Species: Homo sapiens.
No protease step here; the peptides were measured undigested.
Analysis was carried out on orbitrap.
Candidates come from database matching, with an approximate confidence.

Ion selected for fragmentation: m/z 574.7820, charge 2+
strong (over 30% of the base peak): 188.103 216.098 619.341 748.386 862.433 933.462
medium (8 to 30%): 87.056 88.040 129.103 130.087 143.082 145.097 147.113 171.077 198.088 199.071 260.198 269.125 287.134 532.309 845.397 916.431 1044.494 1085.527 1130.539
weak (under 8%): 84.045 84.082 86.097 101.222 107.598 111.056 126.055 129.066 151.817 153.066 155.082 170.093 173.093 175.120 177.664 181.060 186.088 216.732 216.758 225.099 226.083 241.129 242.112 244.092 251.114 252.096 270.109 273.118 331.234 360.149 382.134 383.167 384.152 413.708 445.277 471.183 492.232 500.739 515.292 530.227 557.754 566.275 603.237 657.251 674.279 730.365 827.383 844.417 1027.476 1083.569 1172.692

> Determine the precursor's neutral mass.
1147.549 Da, calculated as (m/z − 1.00728) × 2.

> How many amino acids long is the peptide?
Its length is 11 residues.

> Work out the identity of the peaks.
y(1) +K 147.113, y(2) +L 260.198, y(3) +A 331.234, y(4) +N 445.277, y(5) +S 532.309, y(6) +S 619.341, y(7) +E 748.386, y(8) +N 862.433, y(9) +A 933.462, b(2) +NT 216.098, b(3) +A 287.134, b(5) +NE 530.227, y(1)-H2O 129.103, y(1)-NH3 130.087, y(8)-H2O 844.417, y(8)-NH3 845.397, y(9)-NH3 916.431, b(2)-H2O 198.088, b(2)-NH3 199.071, b(3)-H2O 269.125, b(3)-NH3 270.109, b(4)-H2O 383.167, b(4)-NH3 384.152, a(1) 87.056, a(2) 188.103, parent-NH3 2+ 566.275, internal TA-CO 145.097, internal TA-H2O 155.082, internal TA 173.093, internal AN 186.088, internal NE-H2O 226.083, internal NE 244.092, internal SNA 273.118, internal SSNA 360.149, imm(E-H2O) 84.045, imm(K-NH3) 84.082, imm(L/I) 86.097

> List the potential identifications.
NTANESSNALK 99%

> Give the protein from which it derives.
Transcription initiation factor TFIID subunit 9 (TAF9, Q16594), residues 235 to 245.